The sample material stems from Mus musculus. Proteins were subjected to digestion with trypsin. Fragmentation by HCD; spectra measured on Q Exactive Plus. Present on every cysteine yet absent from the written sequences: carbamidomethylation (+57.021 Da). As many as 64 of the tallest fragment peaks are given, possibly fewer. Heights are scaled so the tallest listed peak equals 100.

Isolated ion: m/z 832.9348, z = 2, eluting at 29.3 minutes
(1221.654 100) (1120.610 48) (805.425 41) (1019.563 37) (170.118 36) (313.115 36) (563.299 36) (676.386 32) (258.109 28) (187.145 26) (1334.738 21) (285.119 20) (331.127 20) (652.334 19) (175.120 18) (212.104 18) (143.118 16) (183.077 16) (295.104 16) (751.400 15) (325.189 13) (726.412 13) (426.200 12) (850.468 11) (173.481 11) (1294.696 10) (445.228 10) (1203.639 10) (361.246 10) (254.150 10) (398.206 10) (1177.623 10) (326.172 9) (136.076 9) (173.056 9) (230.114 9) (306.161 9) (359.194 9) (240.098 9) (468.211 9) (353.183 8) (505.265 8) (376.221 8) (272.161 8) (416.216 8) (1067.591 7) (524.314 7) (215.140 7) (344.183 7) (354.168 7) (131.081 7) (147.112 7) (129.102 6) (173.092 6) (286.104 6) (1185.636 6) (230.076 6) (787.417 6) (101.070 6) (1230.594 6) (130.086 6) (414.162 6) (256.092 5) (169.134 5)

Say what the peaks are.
{"175.12": "y1", "306.16": "y2", "563.30": "y5", "676.39": "y6", "805.43": "y7", "1019.56": "y8", "1120.61": "y9", "1221.65": "y10", "1334.74": "y11", "173.06": "b2", "230.08": "b3", "331.13": "b4", "787.42": "y7-18", "1203.64": "y10-18", "313.12": "b4-18", "426.20": "b5-18", "187.15": "int. TI-28", "215.14": "int. TI", "254.15": "int. GTI-18", "272.16": "int. GTI", "326.17": "int. K[hydroxyisobutyryl]E-18", "344.18": "int. K[hydroxyisobutyryl]E"}

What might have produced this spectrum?
GDGTITTK[hydroxyisobutyryl]ELGTVMR
Confidence: good

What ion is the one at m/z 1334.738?
The peak at m/z 1334.738 belongs to y11, i.e. the last 11 residues (ITTKELGTVMR), charge 1+.

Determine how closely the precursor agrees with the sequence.
theoretical_mz=832.9298; error=+6.0 ppm.

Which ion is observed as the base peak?
m/z 1221.654 is due to y10, that is, the last 10 residues (TTKELGTVMR), charge 1+.